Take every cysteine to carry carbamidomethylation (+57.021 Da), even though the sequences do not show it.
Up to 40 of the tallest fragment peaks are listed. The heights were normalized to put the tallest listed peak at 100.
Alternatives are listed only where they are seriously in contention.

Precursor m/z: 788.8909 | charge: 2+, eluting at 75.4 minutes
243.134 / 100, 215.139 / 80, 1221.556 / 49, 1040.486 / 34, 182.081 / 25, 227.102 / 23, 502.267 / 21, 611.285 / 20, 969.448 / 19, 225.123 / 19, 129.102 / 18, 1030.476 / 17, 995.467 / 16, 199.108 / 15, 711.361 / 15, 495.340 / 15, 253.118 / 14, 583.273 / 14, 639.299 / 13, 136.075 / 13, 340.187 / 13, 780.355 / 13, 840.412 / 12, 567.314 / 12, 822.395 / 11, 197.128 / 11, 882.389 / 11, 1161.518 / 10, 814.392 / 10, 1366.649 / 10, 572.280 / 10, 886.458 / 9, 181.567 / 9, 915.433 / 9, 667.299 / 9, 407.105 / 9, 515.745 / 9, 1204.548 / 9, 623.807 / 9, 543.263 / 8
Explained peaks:
136.075 immonium Y
182.081 y(1)
199.108 int PE-28
215.139 a(2)
225.123 b(2)-18
227.102 int PE
243.134 b(2)
253.118 y(2)
340.187 int IPE
583.273 int PELNE
611.285 y(10)^2+
639.299 y(5)
882.389 y(7)
995.467 y(8)
1221.556 y(10)
Interpretation: ELIPELNEKEEAY
Chance of being right: 0.99
Not ruled out: -
Elemental formula: C70H109N15O26
Bonds covered: 7 of 12

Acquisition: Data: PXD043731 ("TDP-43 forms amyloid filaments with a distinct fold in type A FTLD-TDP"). The material is from Homo sapiens. Protease used: chymotrypsin. Tandem mass spectra were obtained on Orbitrap Eclipse by means of HCD fragmentation.